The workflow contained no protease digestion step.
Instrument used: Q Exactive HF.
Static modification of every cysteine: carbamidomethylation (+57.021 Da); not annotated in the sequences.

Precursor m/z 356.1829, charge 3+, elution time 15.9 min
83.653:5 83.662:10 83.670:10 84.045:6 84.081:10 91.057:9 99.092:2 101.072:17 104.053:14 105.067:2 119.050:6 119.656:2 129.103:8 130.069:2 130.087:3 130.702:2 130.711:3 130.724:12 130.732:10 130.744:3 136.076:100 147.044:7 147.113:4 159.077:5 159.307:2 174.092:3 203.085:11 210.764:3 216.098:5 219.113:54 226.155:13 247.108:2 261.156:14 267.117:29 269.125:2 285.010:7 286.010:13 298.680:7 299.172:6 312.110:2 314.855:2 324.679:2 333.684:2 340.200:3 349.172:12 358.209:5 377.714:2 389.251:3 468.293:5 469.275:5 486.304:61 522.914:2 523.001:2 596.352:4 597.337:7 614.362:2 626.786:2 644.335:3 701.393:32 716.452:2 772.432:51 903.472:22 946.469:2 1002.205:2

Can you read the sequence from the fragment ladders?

The precursor is at m/z 356.1829, its charge is 3+, and its neutral mass is 1065.527 Da.

y series | from C-terminus | start H2O + H+ (19.018):
y1 147.113: +128.095 = K
y2 261.156: +114.043 = N
y3 389.251: +128.095 = K
y4 486.304: +97.053 = P
y5 614.362: +128.058 = Q
y6 701.393: +87.031 = S
y7 772.432: +71.039 = A
y8 903.472: +131.040 = M
Step from the last y ion to MH+: 163.06 = Y

It matches YMASQPKNK, which is 1065.528 Da by calculation.

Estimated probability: 0.99
Ion assignments:
mz,ion
84.045,imm. Q-NH3
84.081,imm. K-NH3
101.072,imm. Q
104.053,imm. M
129.103,y1-H2O+
130.087,y1-NH3+
136.076,imm. Y
147.113,y1+
159.077,internal AS
203.085,internal MA
216.098,internal SQ
226.155,internal PK
261.156,y2+
267.117,a2+
299.172,y5-NH3++
340.200,internal PKN
377.714,y7-H2O++
389.251,y3+
468.293,y4-H2O+
469.275,y4-NH3+
486.304,y4+
597.337,y5-NH3+
614.362,y5+
701.393,y6+
772.432,y7+
903.472,y8+